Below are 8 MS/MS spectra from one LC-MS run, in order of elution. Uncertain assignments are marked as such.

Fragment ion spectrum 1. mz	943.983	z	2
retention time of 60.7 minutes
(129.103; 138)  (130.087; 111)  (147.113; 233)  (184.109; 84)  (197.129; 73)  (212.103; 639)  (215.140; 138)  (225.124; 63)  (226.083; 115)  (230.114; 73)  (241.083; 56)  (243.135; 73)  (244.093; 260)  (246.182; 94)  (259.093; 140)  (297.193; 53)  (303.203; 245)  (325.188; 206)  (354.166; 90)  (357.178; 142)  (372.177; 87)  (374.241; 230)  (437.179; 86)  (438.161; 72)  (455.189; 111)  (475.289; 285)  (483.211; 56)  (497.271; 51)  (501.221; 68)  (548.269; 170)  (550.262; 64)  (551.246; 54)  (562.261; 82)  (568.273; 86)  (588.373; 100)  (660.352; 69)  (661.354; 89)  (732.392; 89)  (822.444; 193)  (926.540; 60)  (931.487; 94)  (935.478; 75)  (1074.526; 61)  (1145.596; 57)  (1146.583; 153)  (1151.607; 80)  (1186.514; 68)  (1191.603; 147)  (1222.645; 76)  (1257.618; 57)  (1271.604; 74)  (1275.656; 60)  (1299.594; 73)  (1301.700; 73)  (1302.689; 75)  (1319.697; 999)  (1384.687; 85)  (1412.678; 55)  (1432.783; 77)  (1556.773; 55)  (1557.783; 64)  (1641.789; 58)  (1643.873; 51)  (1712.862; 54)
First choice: ENPNLPAGQENIITAGVK plus a sodium ion in place of a proton (+21.982 Da), site not determined, strong
Ions assigned: {"129.103": "y(1)-H2O", "130.087": "y(1)-NH3", "147.113": "y(1)", "184.109": "NP-CO internal", "197.129": "IT-H2O internal", "212.103": "NP internal", "215.140": "IT internal", "226.083": "b(2)-H2O", "230.114": "TAG internal", "244.093": "b(2)", "246.182": "y(2)", "303.203": "y(3)", "325.188": "PNL internal", "374.241": "y(4)", "437.179": "b(4)-H2O", "438.161": "b(4)-NH3", "455.189": "b(4)", "475.289": "y(5)", "550.262": "b(5)-H2O", "551.246": "b(5)-NH3", "568.273": "b(5)", "588.373": "y(6)", "660.352": "y(13)++", "822.444": "y(16)++", "935.478": "prec-NH3++", "1151.607": "y(11)", "1186.514": "b(11)", "1222.645": "y(12)", "1271.604": "a(12)", "1299.594": "b(12)", "1319.697": "y(13)", "1384.687": "a(13)", "1412.678": "b(13)", "1432.783": "y(14)", "1641.789": "b(16)", "1643.873": "y(16)"}

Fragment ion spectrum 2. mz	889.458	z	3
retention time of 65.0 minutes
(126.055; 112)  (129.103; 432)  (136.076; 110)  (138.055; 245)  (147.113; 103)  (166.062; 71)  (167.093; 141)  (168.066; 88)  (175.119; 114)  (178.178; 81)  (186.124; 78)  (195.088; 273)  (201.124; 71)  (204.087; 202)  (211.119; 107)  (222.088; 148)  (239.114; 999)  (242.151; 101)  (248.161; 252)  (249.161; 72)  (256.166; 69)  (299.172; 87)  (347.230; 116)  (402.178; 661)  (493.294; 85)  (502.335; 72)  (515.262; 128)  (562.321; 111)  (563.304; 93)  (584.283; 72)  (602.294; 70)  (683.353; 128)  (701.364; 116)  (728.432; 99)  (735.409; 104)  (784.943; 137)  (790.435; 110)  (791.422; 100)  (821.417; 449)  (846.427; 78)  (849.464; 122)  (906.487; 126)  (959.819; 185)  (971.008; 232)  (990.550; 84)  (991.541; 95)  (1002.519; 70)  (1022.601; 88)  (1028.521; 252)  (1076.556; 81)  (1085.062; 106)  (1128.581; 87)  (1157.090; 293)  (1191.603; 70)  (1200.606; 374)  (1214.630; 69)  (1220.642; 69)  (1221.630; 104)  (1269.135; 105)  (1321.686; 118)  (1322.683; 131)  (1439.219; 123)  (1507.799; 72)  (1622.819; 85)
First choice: THYISVLTEN(+0.98)GKTTETVLDSQ(+0.98)VTK, strong; else THYISVLTEN(+0.98)GKTTETVLDSQVTK isolated at M+1, very weak
Monoisotopic mass: 2665.3334 Da
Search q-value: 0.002
Ions assigned (best match): {"129.103": "y(1)-H2O", "136.076": "Y immonium", "147.113": "y(1)", "211.119": "a(2)", "239.114": "b(2)", "248.161": "y(2)", "347.230": "y(3)", "402.178": "b(3)", "515.262": "b(4)", "563.304": "y(5)", "584.283": "b(5)-H2O", "602.294": "b(5)", "683.353": "b(6)-H2O", "701.364": "b(6)", "791.422": "y(7)", "991.541": "y(9)", "1076.556": "y(20)++", "1214.630": "y(22)++", "1221.630": "y(11)", "1322.683": "y(12)", "1507.799": "y(14)", "1622.819": "y(15)"}

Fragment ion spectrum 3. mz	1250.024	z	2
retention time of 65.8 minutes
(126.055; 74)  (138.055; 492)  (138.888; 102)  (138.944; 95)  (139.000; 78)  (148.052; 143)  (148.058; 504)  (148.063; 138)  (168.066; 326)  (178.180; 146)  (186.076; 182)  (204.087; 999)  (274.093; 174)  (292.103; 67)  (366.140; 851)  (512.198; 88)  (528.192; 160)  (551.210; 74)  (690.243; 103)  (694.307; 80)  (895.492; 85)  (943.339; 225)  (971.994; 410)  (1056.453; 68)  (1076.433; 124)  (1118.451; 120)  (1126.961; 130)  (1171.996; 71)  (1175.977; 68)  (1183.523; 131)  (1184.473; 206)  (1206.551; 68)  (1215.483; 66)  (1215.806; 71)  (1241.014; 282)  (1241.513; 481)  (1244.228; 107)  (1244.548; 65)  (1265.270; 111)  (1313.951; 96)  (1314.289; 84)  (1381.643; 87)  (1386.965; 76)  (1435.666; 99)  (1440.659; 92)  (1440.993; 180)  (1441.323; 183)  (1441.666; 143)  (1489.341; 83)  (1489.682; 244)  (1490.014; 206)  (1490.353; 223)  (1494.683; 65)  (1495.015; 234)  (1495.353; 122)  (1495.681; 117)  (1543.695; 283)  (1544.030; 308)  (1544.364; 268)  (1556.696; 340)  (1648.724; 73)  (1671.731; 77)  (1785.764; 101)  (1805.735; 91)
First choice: GTNDYYNDPNGNHLTESQMTDL, strong
Monoisotopic mass: 2498.0292 Da
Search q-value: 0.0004
Peptide ends: one end was not made by the enzyme
Ions assigned: {"551.210": "b(5)", "694.307": "y(6)", "943.339": "b(8)", "1056.453": "y(18)++", "1076.433": "b(19)++", "1118.451": "b(20)-NH3++", "1126.961": "b(20)++", "1184.473": "b(21)++", "1241.014": "prec-H2O++", "1241.513": "prec-NH3++", "1556.696": "y(14)", "1671.731": "y(15)", "1785.764": "y(16)", "1805.735": "b(16)"}

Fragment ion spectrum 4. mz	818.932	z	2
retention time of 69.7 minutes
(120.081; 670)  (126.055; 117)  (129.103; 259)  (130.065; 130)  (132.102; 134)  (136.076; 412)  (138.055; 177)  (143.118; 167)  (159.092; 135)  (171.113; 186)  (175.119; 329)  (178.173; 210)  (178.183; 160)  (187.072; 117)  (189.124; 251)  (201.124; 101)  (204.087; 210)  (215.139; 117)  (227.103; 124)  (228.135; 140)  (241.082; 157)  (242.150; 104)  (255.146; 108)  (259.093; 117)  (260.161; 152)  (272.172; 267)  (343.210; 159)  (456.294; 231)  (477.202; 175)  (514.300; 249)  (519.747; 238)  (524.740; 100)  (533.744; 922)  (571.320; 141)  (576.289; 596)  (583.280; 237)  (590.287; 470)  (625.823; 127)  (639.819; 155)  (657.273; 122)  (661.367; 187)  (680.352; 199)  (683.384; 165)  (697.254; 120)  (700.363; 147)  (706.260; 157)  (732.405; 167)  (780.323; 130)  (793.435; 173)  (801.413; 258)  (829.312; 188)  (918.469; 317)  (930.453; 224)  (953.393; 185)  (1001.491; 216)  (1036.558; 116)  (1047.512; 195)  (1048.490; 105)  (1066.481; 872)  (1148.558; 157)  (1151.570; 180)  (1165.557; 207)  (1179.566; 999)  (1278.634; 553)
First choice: LPETGTHDSAGLVVAGL, strong
Monoisotopic mass: 1635.8468 Da
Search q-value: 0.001
Peptide ends: one end was not made by the enzyme
Ions assigned: {"132.102": "y(1)", "171.113": "y(2)-H2O", "189.124": "y(2)", "228.135": "VAG internal", "242.150": "y(3)-H2O", "260.161": "y(3)", "524.740": "b(11)-H2O++", "533.744": "b(11)++", "590.287": "b(12)++", "639.819": "b(13)++", "680.352": "b(14)-H2O++", "1066.481": "b(11)", "1151.570": "a(12)", "1179.566": "b(12)", "1278.634": "b(13)"}

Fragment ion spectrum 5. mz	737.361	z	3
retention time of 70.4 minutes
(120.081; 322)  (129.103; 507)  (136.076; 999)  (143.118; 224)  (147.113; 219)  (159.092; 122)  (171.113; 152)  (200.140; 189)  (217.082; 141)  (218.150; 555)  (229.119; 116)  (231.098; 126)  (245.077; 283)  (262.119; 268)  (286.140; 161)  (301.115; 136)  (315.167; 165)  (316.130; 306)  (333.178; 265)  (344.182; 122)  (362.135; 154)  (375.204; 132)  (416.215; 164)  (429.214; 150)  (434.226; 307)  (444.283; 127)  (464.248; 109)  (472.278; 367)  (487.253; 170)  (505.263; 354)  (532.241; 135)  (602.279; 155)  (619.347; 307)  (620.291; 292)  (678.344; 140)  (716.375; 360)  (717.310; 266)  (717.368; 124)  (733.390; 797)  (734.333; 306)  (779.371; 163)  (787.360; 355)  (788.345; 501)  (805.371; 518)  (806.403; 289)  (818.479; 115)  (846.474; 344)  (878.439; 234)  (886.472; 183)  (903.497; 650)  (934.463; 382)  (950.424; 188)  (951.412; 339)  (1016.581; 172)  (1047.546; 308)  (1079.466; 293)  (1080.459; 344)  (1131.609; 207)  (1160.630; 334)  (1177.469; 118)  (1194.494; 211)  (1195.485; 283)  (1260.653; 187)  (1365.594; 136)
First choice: unknown

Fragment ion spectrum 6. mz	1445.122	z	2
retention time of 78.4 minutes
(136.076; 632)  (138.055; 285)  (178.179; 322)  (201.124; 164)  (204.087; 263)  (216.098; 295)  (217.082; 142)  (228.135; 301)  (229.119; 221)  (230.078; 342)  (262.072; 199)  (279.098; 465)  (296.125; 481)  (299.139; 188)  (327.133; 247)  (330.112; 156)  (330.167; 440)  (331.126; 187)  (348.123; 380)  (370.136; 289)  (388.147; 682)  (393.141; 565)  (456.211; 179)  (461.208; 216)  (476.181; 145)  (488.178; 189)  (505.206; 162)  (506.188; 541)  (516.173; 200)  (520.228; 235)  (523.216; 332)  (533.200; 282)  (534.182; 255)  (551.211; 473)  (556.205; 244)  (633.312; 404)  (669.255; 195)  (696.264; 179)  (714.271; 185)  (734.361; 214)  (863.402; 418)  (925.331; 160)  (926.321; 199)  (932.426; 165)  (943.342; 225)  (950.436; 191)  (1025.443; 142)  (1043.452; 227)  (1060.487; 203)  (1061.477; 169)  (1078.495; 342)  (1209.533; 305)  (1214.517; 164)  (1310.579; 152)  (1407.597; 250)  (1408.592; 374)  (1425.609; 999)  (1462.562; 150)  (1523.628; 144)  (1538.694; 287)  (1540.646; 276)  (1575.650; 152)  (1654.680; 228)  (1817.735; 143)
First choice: GTNDYYNDPNGNHLTESQMTDLINY, strong
Monoisotopic mass: 2888.2195 Da
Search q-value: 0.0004
Peptide ends: one end was not made by the enzyme
Ions assigned: {"136.076": "Y immonium", "279.098": "y(2)-NH3", "296.125": "y(2)", "327.133": "NDP internal", "330.112": "MTD-H2O internal", "330.167": "TDL internal", "331.126": "TND internal", "348.123": "MTD internal", "370.136": "b(4)-H2O", "388.147": "b(4)", "393.141": "NDY internal", "461.208": "MTDL internal", "476.181": "ESQM internal", "520.228": "PNGNH internal", "523.216": "a(5)", "533.200": "b(5)-H2O", "534.182": "b(5)-NH3", "551.211": "b(5)", "556.205": "NDYY internal", "633.312": "PNGNHL internal", "696.264": "b(6)-H2O", "714.271": "b(6)", "925.331": "b(8)-H2O", "926.321": "b(8)-NH3", "943.342": "b(8)", "1407.597": "y(24)-H2O++", "1462.562": "b(13)", "1575.650": "b(14)"}

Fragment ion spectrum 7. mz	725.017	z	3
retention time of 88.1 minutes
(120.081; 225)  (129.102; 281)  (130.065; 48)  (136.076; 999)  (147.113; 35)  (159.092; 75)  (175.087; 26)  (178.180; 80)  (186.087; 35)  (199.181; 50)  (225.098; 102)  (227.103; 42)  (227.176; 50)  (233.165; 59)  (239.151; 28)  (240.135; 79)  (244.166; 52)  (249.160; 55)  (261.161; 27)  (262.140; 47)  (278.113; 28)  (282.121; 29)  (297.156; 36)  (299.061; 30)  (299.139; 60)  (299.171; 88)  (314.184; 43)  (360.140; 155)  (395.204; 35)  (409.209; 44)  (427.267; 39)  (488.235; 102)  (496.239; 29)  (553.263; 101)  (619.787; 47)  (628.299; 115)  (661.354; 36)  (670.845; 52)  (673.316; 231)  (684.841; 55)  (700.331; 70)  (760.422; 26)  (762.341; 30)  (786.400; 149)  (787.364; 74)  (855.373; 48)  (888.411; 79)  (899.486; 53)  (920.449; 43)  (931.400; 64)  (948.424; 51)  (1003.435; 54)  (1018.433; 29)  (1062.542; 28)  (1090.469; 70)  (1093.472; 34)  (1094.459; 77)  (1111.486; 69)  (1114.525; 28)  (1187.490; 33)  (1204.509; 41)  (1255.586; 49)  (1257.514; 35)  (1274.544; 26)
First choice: FLNTNGDWYYILGQKPED, very strong
Monoisotopic mass: 2172.0164 Da
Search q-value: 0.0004
Peptide ends: one end was not made by the enzyme
Ions assigned: {"120.081": "F immonium", "136.076": "Y immonium", "159.092": "W immonium", "186.087": "GQ internal", "199.181": "IL-CO internal", "227.103": "PE internal", "227.176": "IL internal", "233.165": "a(2)", "261.161": "b(2)", "299.171": "LGQ internal", "314.184": "GQK internal", "360.140": "y(3)", "427.267": "LGQK internal", "488.235": "y(4)", "673.316": "y(6)", "762.341": "b(7)", "786.400": "y(7)", "899.486": "y(8)", "931.400": "b(8)-NH3", "948.424": "b(8)", "1062.542": "y(9)", "1093.472": "b(9)-H2O", "1094.459": "b(9)-NH3", "1111.486": "b(9)", "1257.514": "b(10)-NH3", "1274.544": "b(10)"}

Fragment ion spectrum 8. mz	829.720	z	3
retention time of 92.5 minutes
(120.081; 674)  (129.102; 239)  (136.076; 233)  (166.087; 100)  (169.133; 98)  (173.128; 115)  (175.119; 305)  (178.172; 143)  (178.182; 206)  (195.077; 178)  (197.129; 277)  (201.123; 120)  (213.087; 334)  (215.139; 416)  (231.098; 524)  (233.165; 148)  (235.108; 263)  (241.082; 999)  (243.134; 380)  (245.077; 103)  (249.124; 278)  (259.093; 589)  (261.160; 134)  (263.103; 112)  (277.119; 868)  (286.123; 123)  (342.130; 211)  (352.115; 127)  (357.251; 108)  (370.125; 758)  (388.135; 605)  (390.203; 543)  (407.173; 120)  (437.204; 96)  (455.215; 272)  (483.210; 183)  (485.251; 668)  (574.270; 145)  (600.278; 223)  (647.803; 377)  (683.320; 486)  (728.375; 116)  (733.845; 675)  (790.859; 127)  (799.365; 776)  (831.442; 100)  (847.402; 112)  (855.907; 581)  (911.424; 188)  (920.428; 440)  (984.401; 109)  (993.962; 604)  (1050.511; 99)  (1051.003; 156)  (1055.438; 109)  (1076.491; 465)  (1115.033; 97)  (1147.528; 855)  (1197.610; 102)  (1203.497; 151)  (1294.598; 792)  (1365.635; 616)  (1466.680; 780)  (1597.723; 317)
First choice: EEEIFELMTAFAD(-18.01)HNKDYFR, strong
Monoisotopic mass: 2486.1213 Da
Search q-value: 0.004
Ions assigned: {"120.081": "F immonium", "136.076": "Y immonium", "175.119": "y(1)", "215.139": "EI-CO internal", "231.098": "a(2)", "233.165": "IF-CO internal", "241.082": "b(2)-H2O", "243.134": "EI internal", "249.124": "FE-CO internal", "259.093": "b(2)", "261.160": "IF internal", "277.119": "FE internal", "370.125": "b(3)-H2O", "388.135": "b(3)", "390.203": "EIF internal", "483.210": "b(4)-H2O", "485.251": "y(3)", "574.270": "y(9)++", "600.278": "y(4)", "647.803": "y(10)++", "683.320": "y(11)++", "728.375": "y(5)", "733.845": "y(12)++", "790.859": "y(13)-NH3++", "799.365": "y(13)++", "847.402": "y(14)-NH3++", "855.907": "y(14)++", "911.424": "y(15)-H2O++", "920.428": "y(15)++", "993.962": "y(16)++", "1050.511": "y(17)++", "1076.491": "y(8)", "1115.033": "y(18)++", "1147.528": "y(9)", "1294.598": "y(10)", "1365.635": "y(11)", "1466.680": "y(12)", "1597.723": "y(13)"}

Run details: The proteins underwent trypsin digestion. Acquired on Orbitrap Fusion Lumos with HCD.